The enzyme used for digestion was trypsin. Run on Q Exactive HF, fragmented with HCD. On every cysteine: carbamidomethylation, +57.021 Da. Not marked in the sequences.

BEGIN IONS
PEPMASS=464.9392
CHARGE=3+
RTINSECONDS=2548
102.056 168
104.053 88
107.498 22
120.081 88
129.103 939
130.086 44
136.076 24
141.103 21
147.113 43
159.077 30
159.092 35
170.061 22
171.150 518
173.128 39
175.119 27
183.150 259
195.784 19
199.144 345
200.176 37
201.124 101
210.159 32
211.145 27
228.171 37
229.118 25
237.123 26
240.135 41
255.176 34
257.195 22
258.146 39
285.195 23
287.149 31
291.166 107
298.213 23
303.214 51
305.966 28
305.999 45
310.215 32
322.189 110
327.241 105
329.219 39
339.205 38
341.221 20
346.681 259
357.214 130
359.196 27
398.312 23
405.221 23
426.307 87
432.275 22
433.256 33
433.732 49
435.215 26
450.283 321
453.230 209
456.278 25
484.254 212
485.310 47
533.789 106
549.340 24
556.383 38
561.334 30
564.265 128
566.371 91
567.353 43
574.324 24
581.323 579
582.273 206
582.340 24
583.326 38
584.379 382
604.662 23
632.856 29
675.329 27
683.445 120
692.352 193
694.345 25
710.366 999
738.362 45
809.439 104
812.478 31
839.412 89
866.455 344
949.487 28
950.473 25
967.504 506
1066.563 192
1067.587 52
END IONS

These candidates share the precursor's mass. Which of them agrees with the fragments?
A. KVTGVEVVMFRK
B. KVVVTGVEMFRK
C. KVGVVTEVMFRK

KVVVTGVEMFRK, choice B. The b and y ion matches total 12 for A, 22 for B and 14 for C.

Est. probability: 99%
Interpreted peaks:
147.113: y1
303.214: y2
450.283: y3
581.323: y4
291.166: y4^2
710.366: y5
809.439: y6
405.221: y6^2
866.455: y7
433.732: y7^2
967.504: y8
484.254: y8^2
1066.563: y9
533.789: y9^2
583.326: y10^2
632.856: y11^2
228.171: b2
327.241: b3
426.307: b4
584.379: b6
683.445: b7
812.478: b8
129.103: y1-H2O
130.086: y1-NH3
432.275: y3-H2O
433.256: y3-NH3
692.352: y5-H2O
346.681: y5-H2O^2
949.487: y8-H2O
950.473: y8-NH3
574.324: y10-H2O^2
210.159: b2-H2O
211.145: b2-NH3
310.215: b3-NH3
255.176: b5-H2O^2
566.371: b6-H2O
567.353: b6-NH3
200.176: a2
398.312: a4
556.383: a6
159.077: TG internal
171.150: VV-CO internal
173.128: VT-CO internal
199.144: VV internal
201.124: VT internal
229.118: VE internal
240.135: VTG-H2O internal
258.146: VTG internal
298.213: VVV internal
357.214: VVTG internal
435.215: MFR internal
102.056: imm. E
104.053: imm. M
120.081: imm. F